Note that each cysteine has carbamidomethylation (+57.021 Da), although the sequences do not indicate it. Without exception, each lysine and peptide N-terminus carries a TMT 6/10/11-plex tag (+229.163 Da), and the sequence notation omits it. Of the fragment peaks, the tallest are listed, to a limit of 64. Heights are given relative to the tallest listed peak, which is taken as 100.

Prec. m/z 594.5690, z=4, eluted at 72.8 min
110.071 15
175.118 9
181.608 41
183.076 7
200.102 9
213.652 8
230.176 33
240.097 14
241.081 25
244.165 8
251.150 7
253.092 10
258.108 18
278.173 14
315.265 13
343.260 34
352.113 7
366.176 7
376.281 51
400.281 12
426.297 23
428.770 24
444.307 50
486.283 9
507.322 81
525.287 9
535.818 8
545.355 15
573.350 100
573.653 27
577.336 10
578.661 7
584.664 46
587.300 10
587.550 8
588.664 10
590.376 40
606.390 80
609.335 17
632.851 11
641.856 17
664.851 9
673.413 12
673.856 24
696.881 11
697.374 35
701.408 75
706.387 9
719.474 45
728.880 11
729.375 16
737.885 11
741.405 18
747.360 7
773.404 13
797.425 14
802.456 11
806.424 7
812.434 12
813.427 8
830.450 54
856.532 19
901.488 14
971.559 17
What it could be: {"ITEQEAQEM(+15.99)VDHLVMK": "almost certain"}
Modified residues: oxidation on M9 | Formula: C96[13C]8H173N23[15N]2O33S2 | Precursor mass error: +8.0 ppm | Cleavages seen: 15 of 15 | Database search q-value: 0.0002 | Protein: Formate acetyltransferase 1 (pflB, P09373) | Stretches of unproven order: none
Assigned peaks:
  110.071 imm H
  200.102 internal AQ
  240.097 internal EQ-18
  251.150 internal HL
  253.092 internal DH
  258.108 internal EQ
  315.265 a1
  343.260 b1
  366.176 internal DHL
  376.281 y1
  426.297 b2-18
  428.770 y5^2
  444.307 b2
  486.283 y6^2
  507.322 y2
  535.818 y7^2
  545.355 a3
  573.350 b3
  577.336 y8-64^2
  606.390 y3
  609.335 y8^2
  641.856 y9-64^2
  664.851 y9-18^2
  673.413 a4
  673.856 y9^2
  701.408 b4
  719.474 y4
  728.880 y10-18^2
  729.375 y10-17^2
  737.885 y10^2
  741.405 y11-64^2
  773.404 y11^2
  802.456 a5
  812.434 b5-18
  813.427 b5-17
  830.450 b5
  856.532 y5
  901.488 b6
  971.559 y6

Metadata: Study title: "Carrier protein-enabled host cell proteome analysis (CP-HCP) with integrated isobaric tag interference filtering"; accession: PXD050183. The sample analysed here came from Escherichia coli. Sample conditions: strain: DH5-alpha; material: cell lysate digest; medium: LB broth. Cleaved with trypsin. Measured on Orbitrap Fusion (HCD).